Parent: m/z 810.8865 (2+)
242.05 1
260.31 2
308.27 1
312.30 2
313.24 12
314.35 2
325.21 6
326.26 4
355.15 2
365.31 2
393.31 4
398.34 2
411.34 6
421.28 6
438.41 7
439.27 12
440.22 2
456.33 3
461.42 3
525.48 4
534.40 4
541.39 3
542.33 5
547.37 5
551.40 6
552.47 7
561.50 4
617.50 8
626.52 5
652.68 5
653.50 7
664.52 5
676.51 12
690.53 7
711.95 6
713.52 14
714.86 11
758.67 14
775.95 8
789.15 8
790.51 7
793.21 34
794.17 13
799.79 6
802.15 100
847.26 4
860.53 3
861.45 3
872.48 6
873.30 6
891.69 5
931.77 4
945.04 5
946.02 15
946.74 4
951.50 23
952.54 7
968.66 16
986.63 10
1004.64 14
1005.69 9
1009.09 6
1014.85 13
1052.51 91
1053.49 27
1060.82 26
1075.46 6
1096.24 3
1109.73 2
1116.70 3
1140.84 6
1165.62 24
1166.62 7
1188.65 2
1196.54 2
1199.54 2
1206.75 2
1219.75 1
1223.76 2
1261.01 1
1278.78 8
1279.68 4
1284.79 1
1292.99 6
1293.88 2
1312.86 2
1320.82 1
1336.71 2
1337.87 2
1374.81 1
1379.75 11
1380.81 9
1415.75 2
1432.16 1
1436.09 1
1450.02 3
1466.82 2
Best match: QLTLITC[+57.0215]DDYNEK[+8.0142]
ID confidence: confident
Modified residues: carbamidomethylation on C7 and a heavy SILAC label on K13; Calculated mass: 1619.7592 Da; Precursor error: -0.5 ppm; Share of listed intensity explained: 51%; Backbone bonds with an ion: 9 of 12; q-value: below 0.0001; Source protein: Sortase A, peptide LPXTG peptidoglycan transferase (srtA, A0A0H3KAK1); Protein's organism: Staphylococcus aureus; Neutral mass: 1619.758 Da; Order not fixed by the main ion series: Q1-L2, C7-D8, N11-E12
Ion assignments: y3+ at 398.34, b4-H2O+ at 438.41, b4-NH3+ at 439.27, b4-NH3+ isotope at 440.22, b4+ at 456.33, b5-H2O+ at 551.40, b5-NH3+ at 552.47, y4+ at 561.50, b6-H2O+ at 652.68, b6-NH3+ at 653.50, y5+ at 676.51, y11++ at 690.53, p-H2O++ at 802.15, y7+ at 951.50, y7+ isotope at 952.54, y8+ at 1052.51, y8+ isotope at 1053.49, b9+ at 1060.82, y9+ at 1165.62, y9+ isotope at 1166.62, b10-NH3+ at 1206.75, y10+ at 1278.78, y10+ isotope at 1279.68, y11+ at 1379.75, y11+ isotope at 1380.81, b12+ at 1466.82

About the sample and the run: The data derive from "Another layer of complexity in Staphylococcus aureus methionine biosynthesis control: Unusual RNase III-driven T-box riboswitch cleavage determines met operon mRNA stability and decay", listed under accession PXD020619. Sample: Staphylococcus aureus subsp. aureus str. Newman. Sample conditions: strain: Newman; material: cells; medium: chemically defined medium without methionine; treatment: methionine addition after methionine deprivation; dose: 10 mM methionine. Peptides were generated by digestion with trypsin. Fragment tolerance: 0.5 m/z.